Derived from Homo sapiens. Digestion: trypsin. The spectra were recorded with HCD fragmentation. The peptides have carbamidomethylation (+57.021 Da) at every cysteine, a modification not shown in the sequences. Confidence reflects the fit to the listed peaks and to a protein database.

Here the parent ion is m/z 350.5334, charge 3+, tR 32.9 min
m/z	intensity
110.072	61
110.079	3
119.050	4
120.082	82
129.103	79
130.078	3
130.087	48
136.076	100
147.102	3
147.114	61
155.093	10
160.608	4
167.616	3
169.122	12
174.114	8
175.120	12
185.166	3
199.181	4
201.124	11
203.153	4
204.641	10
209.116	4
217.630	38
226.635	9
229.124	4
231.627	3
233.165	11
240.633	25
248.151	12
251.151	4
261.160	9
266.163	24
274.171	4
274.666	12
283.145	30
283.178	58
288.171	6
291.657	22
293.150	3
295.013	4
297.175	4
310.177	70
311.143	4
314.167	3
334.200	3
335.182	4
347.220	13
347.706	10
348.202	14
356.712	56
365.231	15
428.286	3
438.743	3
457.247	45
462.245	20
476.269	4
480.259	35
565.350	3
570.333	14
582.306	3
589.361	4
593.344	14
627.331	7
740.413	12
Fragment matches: 147.11 y1 +K; 310.18 y2 +Y; 457.25 y3 +F; 229.12 y3(2+); 570.33 y4 +L; 266.16 b2 +HK; 365.23 b3 +V; 480.26 b4 +D; 240.63 b4(2+); 593.34 b5 +L; 297.18 b5(2+); 740.41 b6 +F; 129.10 y1-H2O; 130.09 y1-NH3; 293.15 y2-NH3; 248.15 b2-H2O; 347.22 b3-H2O; 348.20 b3-NH3; 174.11 b3-H2O(2+); 462.25 b4-H2O; 231.63 b4-H2O(2+); 288.17 b5-H2O(2+); 565.35 a5; 233.17 int(LF-CO); 261.16 int(LF); 283.15 int(FY-CO); 311.14 int(FY); 110.07 H immonium; 120.08 F immonium; 136.08 Y immonium
Candidates:
#1 HKVDLFYK | 0.99
Modifications: none
Calculated monoisotopic mass: 1048.5706 Da
Mass error: +7.4 ppm
Explained intensity: 71%
Bond coverage: 6 of 7
Protein: Dedicator of cytokinesis protein 3 (DOCK3, Q8IZD9)
Organism: Homo sapiens
Stretches of unproven order: H1-K2